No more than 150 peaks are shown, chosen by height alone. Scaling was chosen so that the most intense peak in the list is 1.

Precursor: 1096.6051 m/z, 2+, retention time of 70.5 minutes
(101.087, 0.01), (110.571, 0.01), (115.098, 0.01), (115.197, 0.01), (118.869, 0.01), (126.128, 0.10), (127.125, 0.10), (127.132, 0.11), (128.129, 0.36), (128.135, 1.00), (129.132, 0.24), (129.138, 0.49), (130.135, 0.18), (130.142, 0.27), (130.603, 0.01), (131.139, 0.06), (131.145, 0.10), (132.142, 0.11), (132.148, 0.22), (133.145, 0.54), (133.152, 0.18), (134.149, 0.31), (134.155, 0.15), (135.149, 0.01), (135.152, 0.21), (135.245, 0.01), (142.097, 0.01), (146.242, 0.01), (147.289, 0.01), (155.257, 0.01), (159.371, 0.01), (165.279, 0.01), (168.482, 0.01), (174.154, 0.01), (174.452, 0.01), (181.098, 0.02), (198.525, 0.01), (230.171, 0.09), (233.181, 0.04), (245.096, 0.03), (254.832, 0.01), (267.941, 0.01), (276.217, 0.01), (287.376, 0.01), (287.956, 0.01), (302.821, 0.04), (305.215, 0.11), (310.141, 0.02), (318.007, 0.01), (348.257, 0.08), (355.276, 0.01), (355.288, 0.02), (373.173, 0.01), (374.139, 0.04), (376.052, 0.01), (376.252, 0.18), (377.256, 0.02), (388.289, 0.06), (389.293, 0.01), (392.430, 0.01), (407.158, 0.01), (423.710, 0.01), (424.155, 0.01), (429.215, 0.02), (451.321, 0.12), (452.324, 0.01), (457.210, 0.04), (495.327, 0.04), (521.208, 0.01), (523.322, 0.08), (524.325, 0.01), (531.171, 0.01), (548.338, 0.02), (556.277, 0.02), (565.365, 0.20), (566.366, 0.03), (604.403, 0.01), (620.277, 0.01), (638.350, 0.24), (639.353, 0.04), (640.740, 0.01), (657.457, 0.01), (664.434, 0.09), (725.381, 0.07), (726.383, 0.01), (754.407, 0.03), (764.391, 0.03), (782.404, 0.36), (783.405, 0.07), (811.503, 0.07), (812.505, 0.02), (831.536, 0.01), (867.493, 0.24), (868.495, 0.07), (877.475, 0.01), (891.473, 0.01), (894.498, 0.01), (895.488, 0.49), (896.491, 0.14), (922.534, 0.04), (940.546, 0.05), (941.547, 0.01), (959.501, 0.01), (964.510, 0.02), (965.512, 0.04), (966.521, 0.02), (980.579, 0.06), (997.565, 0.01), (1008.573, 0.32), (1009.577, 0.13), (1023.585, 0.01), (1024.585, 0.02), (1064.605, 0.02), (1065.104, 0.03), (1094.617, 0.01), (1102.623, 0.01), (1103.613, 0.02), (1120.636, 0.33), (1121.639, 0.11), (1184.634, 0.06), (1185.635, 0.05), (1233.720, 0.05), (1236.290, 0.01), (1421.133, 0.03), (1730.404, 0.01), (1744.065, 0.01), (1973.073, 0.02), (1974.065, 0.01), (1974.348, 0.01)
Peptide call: [TMTpro]-AFDSGIIPM[Oxidation]EFVNK[TMTpro]
ID confidence: 0.99
PTMs: a TMTpro tag on the N-terminus, oxidation on M9 and a TMTpro tag on K14 | Theoretical neutral mass: 2191.1844 Da | Matched intensity: 91% | Cleavages seen: 12 of 13 | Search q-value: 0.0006 | Protein match: ATP-citrate synthase (Acly, Q91V92) | Position in protein: 939-952 | Protein's organism: Mus musculus | Observed mass: 2191.196 Da
Matched peaks: 451.321 y1; 565.365 y2; 664.434 y3; 811.503 y4; 940.546 y5; 1184.634 y7; 376.252 b1; 523.322 b2; 638.350 b3; 725.381 b4; 782.404 b5; 895.488 b6; 1008.573 b7; 548.338 y2-NH3; 922.534 y5-H2O; 1023.585 y6-CH4SO; 1120.636 y7-CH4SO; 1233.720 y8-CH4SO; 764.391 b5-H2O; 877.475 b6-H2O; 348.257 a1; 495.327 a2; 754.407 a5; 867.493 a6; 980.579 a7; 1064.605 precursor-CH4SO^2; 245.096 int PM[Oxidation]; 373.173 int DSGI; 374.139 int PM[Oxidation]E; 407.158 int FDSG; 424.155 int M[Oxidation]EF; 521.208 int PM[Oxidation]EF; 620.277 int PM[Oxidation]EFV; 305.215 cleaved tag; 126.128 reporter ion; 127.125 reporter ion; 127.132 reporter ion; 128.129 reporter ion; 128.135 reporter ion; 129.132 reporter ion; 129.138 reporter ion; 130.135 reporter ion; 130.142 reporter ion; 131.139 reporter ion; 131.145 reporter ion; 132.142 reporter ion; 132.148 reporter ion; 133.145 reporter ion; 133.152 reporter ion; 134.149 reporter ion; 134.155 reporter ion; 135.149 reporter ion; 135.152 reporter ion; 377.256 b1 iso1; 452.324 y1 iso1; 524.325 b2 iso1; 566.366 y2 iso1; 639.353 b3 iso1; 726.383 b4 iso1; 783.405 b5 iso1; 812.505 y4 iso1; 868.495 a6 iso1; 896.491 b6 iso1; 941.547 y5 iso1; 1009.577 b7 iso1; 1065.104 precursor-CH4SO^2 iso1; 1121.639 y7-CH4SO iso1; 1185.635 y7 iso1

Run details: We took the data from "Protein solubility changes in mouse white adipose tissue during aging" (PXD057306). This sample is of Mus musculus origin. Recorded for this sample: run type: fraction series; material: white adipose tissue; fraction: basic pH reverse phase fraction 40. The protease used was trypsin. The fragmentation method was HCD, and the measurements were made on Q Exactive HF.